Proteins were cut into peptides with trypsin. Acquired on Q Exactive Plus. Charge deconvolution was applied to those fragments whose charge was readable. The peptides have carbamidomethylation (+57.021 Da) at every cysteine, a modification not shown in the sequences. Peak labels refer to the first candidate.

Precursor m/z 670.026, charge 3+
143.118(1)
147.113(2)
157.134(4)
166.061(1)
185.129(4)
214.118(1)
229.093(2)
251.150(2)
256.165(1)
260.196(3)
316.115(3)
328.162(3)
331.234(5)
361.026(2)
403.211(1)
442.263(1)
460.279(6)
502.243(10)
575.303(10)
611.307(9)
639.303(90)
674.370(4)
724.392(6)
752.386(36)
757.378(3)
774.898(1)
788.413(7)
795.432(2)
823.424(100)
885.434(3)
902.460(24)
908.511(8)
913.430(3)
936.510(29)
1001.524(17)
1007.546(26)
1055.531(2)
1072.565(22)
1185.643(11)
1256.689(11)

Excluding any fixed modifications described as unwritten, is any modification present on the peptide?
No modifications to list.

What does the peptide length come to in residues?
Length: 18 residues.

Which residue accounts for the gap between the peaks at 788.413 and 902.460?
The distance between the peaks is 114.047, which fits the residue mass of asparagine (N), 114.043.

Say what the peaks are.
m/z 147.113: y1
m/z 260.196: y2
m/z 331.234: y3
m/z 460.279: y4
m/z 575.303: y5
m/z 674.370: y6
m/z 788.413: y7
m/z 902.460: y8
m/z 1001.524: y9
m/z 1072.565: y10
m/z 1185.643: y11
m/z 1256.689: y12
m/z 502.243: b4
m/z 639.303: b5
m/z 752.386: b6
m/z 823.424: b7
m/z 936.510: b8
m/z 1007.546: b9
m/z 774.898: b14(2+)
m/z 442.263: y4-18
m/z 885.434: y8-17
m/z 1055.531: y10-17
m/z 403.211: b7-18(2+)
m/z 611.307: a5
m/z 724.392: a6
m/z 795.432: a7
m/z 908.511: a8
m/z 157.134: int. IA-28
m/z 185.129: int. IA
m/z 214.118: int. VN
m/z 229.093: int. NN
m/z 251.150: int. HI
m/z 256.165: int. AIA
m/z 316.115: int. DEA
m/z 328.162: int. VNN

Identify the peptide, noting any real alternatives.
  MRVDHIAIAVNNVDEALK (near certain)

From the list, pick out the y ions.
y1, y2, y3, y4, y5, y6, y7, y8, y9, y10, y11 and y12.

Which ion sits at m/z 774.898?
Ion: b14(2+). m/z: 774.898. Corresponds to the first 14 residues (MRVDHIAIAVNNVD), charge 2+.